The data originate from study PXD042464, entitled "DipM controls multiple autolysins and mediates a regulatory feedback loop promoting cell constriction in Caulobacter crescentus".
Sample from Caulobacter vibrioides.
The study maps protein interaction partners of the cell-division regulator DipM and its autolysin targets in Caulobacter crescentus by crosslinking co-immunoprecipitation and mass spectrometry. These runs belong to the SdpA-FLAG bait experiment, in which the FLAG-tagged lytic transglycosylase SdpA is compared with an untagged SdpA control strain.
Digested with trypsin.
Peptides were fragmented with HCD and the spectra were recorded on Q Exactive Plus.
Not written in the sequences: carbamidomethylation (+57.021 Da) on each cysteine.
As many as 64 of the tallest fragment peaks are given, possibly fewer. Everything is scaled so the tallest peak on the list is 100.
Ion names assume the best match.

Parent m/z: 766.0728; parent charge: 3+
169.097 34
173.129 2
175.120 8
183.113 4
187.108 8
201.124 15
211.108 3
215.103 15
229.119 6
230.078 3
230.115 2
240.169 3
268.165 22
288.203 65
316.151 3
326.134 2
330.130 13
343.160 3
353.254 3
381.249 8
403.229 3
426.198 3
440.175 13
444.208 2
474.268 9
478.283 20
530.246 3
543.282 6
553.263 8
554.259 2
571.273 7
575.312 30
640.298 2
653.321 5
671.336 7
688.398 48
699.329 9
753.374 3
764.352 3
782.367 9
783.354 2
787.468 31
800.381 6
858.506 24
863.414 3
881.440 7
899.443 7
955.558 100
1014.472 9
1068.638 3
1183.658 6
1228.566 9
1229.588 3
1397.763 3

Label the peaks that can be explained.
175.120 → y1
288.203 → y2
403.229 → y3
474.268 → y4
575.312 → y5
688.398 → y6
787.468 → y7
858.506 → y8
955.558 → y9
478.283 → y9^2+
1068.638 → y10
1183.658 → y11
1397.763 → y13
229.119 → b2
571.273 → b6
699.329 → b7
800.381 → b8
899.443 → b9
1014.472 → b10
1228.566 → b12
211.108 → b2-H2O
326.134 → b3-H2O
440.175 → b5-H2O
553.263 → b6-H2O
782.367 → b8-H2O
783.354 → b8-NH3
881.440 → b9-H2O
201.124 → a2
316.151 → a3
671.336 → a7
169.097 → int. PA
187.108 → int. VD-CO
215.103 → int. VD
230.078 → int. DGG
230.115 → int. QT
268.165 → int. PAV
330.130 → int. DVD
343.160 → int. DGGL
381.249 → int. LPAV
444.208 → int. QTVD

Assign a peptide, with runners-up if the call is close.
EVDGGLQTVDVDLPAVITADLR (almost certain)

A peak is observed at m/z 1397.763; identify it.
The peak at m/z 1397.763 is y13: the last 13 residues (DVDLPAVITADLR), charge 1+.

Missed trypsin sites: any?
The peptide contains none.